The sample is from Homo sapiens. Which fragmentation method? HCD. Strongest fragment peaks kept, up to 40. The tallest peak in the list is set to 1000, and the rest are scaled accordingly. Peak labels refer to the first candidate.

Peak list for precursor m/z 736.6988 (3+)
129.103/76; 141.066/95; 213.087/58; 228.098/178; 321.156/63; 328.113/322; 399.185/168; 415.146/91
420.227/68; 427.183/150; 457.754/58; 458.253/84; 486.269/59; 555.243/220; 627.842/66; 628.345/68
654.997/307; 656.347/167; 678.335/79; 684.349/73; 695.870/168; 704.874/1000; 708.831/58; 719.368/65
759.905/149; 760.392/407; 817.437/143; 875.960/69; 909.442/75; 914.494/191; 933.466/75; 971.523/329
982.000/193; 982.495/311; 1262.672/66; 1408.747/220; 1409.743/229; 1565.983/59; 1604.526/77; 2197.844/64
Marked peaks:
mz,ion
817.437,y7
914.494,y8 +P
457.754,y8²⁺
971.523,y9 +G
486.269,y9²⁺
627.842,y12²⁺ +PSV
656.347,y13²⁺ +G
1408.747,y14 +P
704.874,y14²⁺
875.960,y17²⁺ +DVQ
933.466,y18²⁺ +D
982.000,y19²⁺ +P
654.997,y19³⁺
129.103,y1-H2O
695.870,y14-H2O²⁺
759.905,y15-H2O²⁺
760.392,y15-NH3²⁺
141.066,b2-H2O
228.098,b3-H2O
213.087,internal PD
328.113,internal PDD
415.146,internal SPDD
427.183,internal PDDV
555.243,internal PDDVQ
628.345,y12²⁺ M+1
982.495,y19²⁺ M+1
1409.743,y14 M+1
Peptide call: GTSPDDVQPGPSVGPPSKDKDK
Match confidence: fairly confident, 90%
Modified residues: none
Chemical formula: C93H150N26O36
Monoisotopic mass: 2207.0706 Da
Error: +1.8 ppm